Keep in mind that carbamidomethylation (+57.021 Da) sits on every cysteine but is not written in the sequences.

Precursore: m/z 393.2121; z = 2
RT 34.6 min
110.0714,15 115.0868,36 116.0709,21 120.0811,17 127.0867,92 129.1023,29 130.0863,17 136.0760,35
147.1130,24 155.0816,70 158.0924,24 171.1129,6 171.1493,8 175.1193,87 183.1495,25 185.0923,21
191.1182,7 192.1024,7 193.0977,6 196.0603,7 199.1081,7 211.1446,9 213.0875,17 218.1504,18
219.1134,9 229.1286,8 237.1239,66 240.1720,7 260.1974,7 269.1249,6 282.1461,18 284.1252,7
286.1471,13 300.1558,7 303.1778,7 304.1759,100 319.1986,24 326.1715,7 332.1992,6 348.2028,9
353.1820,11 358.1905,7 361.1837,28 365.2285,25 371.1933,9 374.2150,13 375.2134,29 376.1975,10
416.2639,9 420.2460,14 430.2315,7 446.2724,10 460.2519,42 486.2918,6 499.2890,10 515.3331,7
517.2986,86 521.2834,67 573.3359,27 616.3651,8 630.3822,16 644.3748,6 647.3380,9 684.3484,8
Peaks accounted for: 158.0924 = y(1)-NH3+; 175.1193 = y(1)+; 185.0923 = a(2)+; 213.0875 = b(2)+; 326.1715 = b(3)+; 361.1837 = y(3)+; 460.2519 = y(4)+; 573.3359 = y(5)+
Putative peptide: DPLVADR
Reliability: 0.85
Other possibilities: other 0.15
PTMs: none
Molecular formula: C33H56N10O12
Theoretical neutral mass: 784.4079 Da
Matched intensity: 18%
Cleavages seen: 4 of 6
From protein: Possible hydrolase (atsF, Q6MX15)
Organism: Mycobacterium tuberculosis
Precursor neutral mass: 784.410 Da
Probably co-isolated: GPLPTTAK [z=2] - 147.1130 = y(1)+; 155.0816 = b(2)+; 218.1504 = y(2)+; 319.1986 = y(3)+; 420.2460 = y(4)+; 517.2986 = y(5)+; 630.3822 = y(6)+

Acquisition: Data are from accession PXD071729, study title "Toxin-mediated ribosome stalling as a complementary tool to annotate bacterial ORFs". The biological source of the sample is Mycobacterium tuberculosis H37Rv. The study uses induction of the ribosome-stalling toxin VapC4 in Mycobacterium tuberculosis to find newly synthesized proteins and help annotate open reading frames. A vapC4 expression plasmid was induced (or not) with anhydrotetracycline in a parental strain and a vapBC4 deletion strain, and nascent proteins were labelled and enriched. The digesting enzyme was trypsin. Run on Orbitrap Eclipse.